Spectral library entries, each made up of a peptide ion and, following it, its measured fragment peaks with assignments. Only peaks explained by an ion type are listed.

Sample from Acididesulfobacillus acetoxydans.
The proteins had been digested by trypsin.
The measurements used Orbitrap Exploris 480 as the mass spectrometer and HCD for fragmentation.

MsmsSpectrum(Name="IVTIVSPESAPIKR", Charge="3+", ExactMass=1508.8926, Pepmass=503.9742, MZ=[102.056, 173.129, 175.120, 185.092, 185.166, 187.109, 187.145, 201.125, 213.161, 215.140, 227.105, 296.199, 314.208, 401.243, 449.264, 492.782, 513.355, 542.314, 584.391, 598.856, 649.383, 671.428, 800.466, 897.519, 984.552, 1083.629], rel_int=[7, 6, 20, 5, 97, 13, 74, 7, 47, 48, 9, 19, 21, 7, 100, 63, 26, 18, 10, 7, 13, 24, 18, 84, 65, 42], assignment=["immonium E", "int VT-CO", "y1", "int SP", "a2", "int VS", "int TI-CO", "int VT", "b2", "int TI", "int PE", "b3-H2O", "b3", "int TIVS", "y8^2", "y9^2", "y4", "y10^2", "y5", "y11^2", "y12^2", "y6", "y7", "y8", "y9", "y10"])
How sure: 0.99

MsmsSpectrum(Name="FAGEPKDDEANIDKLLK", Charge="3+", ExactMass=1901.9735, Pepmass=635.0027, MZ=[102.056, 120.081, 129.103, 130.087, 147.114, 187.146, 191.119, 219.115, 260.199, 276.135, 457.785, 616.398, 629.323, 741.397, 749.914, 826.497, 834.429, 842.941, 869.939, 878.451, 1060.474], rel_int=[5, 100, 52, 7, 16, 5, 23, 13, 4, 4, 4, 9, 7, 8, 29, 3, 7, 17, 4, 12, 4], assignment=["immonium E", "immonium F", "y1-H2O", "y1-NH3", "y1", "y3^2", "a2", "b2", "y2", "b3", "y8^2", "y5", "precursor-NH3^3", "y13-NH3^2", "y13^2", "y7-NH3", "y15-NH3^2", "y15^2", "b16-H2O^2", "y16^2", "b10"])
How sure: 0.99